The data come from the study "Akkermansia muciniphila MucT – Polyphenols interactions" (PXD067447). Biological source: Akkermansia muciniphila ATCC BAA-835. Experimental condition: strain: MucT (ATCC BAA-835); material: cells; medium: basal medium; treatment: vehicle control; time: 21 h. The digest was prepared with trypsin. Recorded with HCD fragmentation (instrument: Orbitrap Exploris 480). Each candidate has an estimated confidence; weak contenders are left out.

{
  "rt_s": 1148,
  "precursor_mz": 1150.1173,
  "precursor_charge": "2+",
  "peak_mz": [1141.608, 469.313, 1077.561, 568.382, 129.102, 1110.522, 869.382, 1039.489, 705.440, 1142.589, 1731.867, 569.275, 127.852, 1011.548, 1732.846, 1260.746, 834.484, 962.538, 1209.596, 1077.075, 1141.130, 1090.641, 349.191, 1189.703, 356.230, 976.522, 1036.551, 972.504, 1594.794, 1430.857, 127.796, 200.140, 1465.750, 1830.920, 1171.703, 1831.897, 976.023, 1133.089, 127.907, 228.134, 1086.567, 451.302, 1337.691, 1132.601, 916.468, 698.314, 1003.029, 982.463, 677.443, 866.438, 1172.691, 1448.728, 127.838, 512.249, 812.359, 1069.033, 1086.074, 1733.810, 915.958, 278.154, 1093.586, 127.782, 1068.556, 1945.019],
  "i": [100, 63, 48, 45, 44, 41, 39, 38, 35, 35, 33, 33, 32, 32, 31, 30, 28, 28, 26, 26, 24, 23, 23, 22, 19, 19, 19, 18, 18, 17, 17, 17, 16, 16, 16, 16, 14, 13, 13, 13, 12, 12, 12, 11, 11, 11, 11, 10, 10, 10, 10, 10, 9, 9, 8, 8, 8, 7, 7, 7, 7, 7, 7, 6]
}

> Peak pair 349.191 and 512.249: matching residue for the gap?
gap=163.058; residue=tyrosine (Y); residue mass=163.063

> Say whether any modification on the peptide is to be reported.
No.

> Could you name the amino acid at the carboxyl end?
Lysine, K.

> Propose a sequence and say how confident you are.
NLKIVHEQKVAGLGNEGYAMK (0.99)

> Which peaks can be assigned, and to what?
{"y2": 278.154, "y3": 349.191, "y4": 512.249, "y5": 569.275, "y6": 698.314, "y7": 812.359, "y8": 869.382, "y9": 982.463, "y10": 1039.489, "y11": 1110.522, "y12": 1209.596, "y13": 1337.691, "y14": 1465.750, "y15": 1594.794, "y16": 1731.867, "y16++": 866.438, "y17": 1830.920, "y17++": 915.958, "y18++": 972.504, "y19++": 1036.551, "b2": 228.134, "b3": 356.230, "b4": 469.313, "b5": 568.382, "b6": 705.440, "b7": 834.484, "b8": 962.538, "b9": 1090.641, "b10": 1189.703, "b11": 1260.746, "b13": 1430.857, "b18++": 976.023, "b19++": 1011.548, "b20++": 1077.075, "y1-H2O": 129.102, "y14-NH3": 1448.728, "b4-H2O": 451.302, "b10-H2O": 1171.703, "b10-NH3": 1172.691, "b19-NH3++": 1003.029, "b20-NH3++": 1068.556, "a2": 200.140, "a6": 677.443, "precursor-NH3++": 1141.608, "y17++ 13C": 916.468, "b18++ 13C": 976.522}